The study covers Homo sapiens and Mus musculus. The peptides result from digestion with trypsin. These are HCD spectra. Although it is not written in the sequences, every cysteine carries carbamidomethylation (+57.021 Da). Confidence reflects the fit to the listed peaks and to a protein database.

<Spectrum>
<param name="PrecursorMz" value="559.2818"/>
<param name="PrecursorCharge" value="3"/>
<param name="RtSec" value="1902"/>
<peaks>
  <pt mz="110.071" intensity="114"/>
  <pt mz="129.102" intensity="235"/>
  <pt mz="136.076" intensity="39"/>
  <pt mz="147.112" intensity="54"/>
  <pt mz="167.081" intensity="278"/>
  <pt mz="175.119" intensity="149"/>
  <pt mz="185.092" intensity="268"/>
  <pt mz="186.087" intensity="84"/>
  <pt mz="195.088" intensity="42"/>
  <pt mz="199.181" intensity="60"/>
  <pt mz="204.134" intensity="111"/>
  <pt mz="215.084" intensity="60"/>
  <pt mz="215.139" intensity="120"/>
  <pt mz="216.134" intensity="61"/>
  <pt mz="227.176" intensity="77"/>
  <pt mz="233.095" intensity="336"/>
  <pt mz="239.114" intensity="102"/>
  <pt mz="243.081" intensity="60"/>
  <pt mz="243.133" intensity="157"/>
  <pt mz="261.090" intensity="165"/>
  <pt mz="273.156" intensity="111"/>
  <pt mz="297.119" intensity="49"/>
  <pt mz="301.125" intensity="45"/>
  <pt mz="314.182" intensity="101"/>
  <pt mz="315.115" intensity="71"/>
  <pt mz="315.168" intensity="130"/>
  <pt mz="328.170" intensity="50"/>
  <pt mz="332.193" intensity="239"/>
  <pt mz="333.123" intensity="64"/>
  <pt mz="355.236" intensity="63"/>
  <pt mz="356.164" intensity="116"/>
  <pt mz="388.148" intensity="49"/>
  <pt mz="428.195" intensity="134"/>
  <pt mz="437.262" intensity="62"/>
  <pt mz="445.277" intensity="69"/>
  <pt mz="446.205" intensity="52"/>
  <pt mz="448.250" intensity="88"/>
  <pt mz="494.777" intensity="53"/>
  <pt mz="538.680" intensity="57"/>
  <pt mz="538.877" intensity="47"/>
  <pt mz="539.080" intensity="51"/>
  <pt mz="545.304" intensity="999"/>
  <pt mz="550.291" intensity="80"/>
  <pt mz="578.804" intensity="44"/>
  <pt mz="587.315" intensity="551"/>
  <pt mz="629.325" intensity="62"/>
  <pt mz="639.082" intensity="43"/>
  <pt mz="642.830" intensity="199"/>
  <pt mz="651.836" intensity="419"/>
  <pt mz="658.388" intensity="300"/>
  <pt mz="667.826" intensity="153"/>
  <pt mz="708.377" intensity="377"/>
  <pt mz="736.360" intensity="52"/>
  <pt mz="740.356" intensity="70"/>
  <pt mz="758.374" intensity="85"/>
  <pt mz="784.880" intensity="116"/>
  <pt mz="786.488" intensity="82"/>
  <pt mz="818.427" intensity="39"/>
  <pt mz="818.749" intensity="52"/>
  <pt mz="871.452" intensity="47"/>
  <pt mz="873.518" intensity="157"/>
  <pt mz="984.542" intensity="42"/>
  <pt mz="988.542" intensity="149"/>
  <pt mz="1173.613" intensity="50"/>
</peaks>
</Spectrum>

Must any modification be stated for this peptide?
No modifications to list.

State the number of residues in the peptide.
15 residues long.

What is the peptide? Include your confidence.
EMLEGQDSKLPSSVR
Reliability: 99%

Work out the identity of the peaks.
545.304 (y5); 587.315 (y11++); 651.836 (y12++); 708.377 (y13++); 233.095 (a2); 658.388 (y6); 167.081 (int(PS-H2O)); 185.092 (int(PS)); 642.830 (y12-H2O++); 261.090 (b2); 243.133 (int(LE)); 873.518 (y8); 175.119 (y1); 988.542 (y9); 215.139 (int(LE-CO)); 356.164 (b3-H2O); 273.156 (y5++); 448.250 (y4); 186.087 (int(GQ)); 786.488 (y7); 550.291 (y10-NH3++); 437.262 (y8++); 216.134 (int(SK)); 243.081 (b2-H2O); 494.777 (y9++); 1173.613 (y11); 388.148 (int(GQDS)); 578.804 (y11-NH3++)